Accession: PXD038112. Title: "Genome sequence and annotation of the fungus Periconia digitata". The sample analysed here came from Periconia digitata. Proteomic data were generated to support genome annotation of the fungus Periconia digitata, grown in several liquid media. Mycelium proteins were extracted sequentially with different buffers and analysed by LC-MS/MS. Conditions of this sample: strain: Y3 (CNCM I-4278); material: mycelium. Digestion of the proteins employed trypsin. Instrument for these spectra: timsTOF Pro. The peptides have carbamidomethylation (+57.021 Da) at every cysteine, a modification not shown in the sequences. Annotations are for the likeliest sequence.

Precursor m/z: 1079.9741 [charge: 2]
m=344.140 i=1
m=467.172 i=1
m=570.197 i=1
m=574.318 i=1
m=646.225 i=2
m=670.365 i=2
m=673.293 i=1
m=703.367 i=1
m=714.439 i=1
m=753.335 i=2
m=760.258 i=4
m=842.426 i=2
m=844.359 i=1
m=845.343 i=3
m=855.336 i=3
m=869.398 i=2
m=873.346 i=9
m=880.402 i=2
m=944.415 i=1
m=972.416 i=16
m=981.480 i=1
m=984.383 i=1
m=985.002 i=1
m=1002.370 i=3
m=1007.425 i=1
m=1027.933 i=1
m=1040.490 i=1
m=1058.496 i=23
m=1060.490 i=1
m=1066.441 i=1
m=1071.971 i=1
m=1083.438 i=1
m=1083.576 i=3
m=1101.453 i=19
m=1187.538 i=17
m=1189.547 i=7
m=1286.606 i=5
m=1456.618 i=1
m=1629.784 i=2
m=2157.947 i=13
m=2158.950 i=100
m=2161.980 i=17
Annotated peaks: 574.32: y5 | 703.37: y6 +E | 1058.50: y9 +PEE | 1187.54: y10 +E | 1286.61: y11 +V | 760.26: b7 | 873.35: b8 +L | 972.42: b9 +V | 1101.45: b10 +E | 944.42: y8-17 | 1040.49: y9-18 | 855.34: b8-18 | 1083.44: b10-18 | 2158.95: precursor
Ranked matches:
1. DVDAEDDLVEPEEEEQAVK - 90%
Modifications: none; Chemical formula: C89H139N21O41; Mass error: -4.7 ppm; Matched intensity: 73%; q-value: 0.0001; Protein's organism: Periconia digitata; Precursor neutral mass: 2157.934 Da; Residues whose order the peaks leave open: D1-D7, P11-E13, E15-K19